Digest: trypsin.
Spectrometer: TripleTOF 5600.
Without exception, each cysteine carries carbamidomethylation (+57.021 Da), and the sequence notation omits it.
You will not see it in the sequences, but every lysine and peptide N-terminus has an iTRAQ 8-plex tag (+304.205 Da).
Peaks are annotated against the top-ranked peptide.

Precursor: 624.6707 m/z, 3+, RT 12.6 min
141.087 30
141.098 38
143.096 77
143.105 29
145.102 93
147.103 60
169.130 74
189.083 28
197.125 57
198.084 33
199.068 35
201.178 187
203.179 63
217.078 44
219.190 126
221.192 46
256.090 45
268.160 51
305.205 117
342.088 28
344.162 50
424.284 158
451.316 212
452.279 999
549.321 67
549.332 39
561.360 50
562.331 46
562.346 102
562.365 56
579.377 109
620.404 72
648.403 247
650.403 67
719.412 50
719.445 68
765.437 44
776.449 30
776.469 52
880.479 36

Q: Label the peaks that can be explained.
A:
451.32: y1 +K
579.38: y2 +Q
650.40: y3 +A
765.44: y4 +D
880.48: y5 +D
452.28: b1 +F
549.33: b2 +P
648.40: b3 +V
719.45: b4 +A
776.47: b5 +G
562.35: y2-NH3
424.28: a1
620.40: a3

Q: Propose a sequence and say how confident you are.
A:
#1 FPVAGSEDDAQK [high]

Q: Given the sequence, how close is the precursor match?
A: The error is +0.9 ppm, given a calculated m/z of 624.6701.

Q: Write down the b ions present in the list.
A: b1, b2, b3, b4 and b5.

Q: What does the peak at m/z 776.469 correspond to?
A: The identity of the m/z 776.469 peak is b5: the first 5 residues (FPVAG), charge 1+.

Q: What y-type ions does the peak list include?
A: y1, y2, y3, y4 and y5.